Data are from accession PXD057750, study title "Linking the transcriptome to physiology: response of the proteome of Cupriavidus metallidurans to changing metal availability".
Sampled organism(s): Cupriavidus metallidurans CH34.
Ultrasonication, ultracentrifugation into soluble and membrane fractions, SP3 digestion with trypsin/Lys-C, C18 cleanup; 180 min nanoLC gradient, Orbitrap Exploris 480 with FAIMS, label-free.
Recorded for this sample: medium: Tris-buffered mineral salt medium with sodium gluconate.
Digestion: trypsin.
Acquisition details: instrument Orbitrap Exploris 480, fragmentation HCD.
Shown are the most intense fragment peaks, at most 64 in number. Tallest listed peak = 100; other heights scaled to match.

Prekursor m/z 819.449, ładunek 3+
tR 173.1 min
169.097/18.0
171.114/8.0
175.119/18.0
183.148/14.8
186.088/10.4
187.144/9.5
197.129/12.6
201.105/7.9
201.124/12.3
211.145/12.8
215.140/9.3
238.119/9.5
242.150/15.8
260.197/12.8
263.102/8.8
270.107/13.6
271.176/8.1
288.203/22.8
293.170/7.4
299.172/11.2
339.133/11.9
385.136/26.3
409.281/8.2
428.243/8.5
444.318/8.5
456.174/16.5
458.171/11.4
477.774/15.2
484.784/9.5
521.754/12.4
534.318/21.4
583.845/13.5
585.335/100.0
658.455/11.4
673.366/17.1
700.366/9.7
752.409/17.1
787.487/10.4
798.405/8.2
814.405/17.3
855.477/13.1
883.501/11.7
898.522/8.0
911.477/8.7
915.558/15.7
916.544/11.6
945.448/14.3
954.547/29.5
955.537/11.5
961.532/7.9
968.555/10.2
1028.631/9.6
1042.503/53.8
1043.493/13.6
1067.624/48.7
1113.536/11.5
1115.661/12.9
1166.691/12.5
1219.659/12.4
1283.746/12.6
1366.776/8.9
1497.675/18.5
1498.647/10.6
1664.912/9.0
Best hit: IDGN(+0.98)LVGGAIFDPASLQETLALLK
Certainty: 0.80
Close rivals: nothing close
What each peak is: y11-NH3++ (585.335) | int. GAI (242.150) | y8 (915.558) | y10 (1115.661) | y2 (260.197) | y12 (1283.746) | a2 (201.124) | y6 (658.455) | int. GGAI (299.172) | y7 (787.487) | int. GGA (186.088) | y9 (1028.631) | y3++ (187.144) | b10 (911.477) | y4 (444.318) | b9 (798.405) | y8-NH3 (898.522)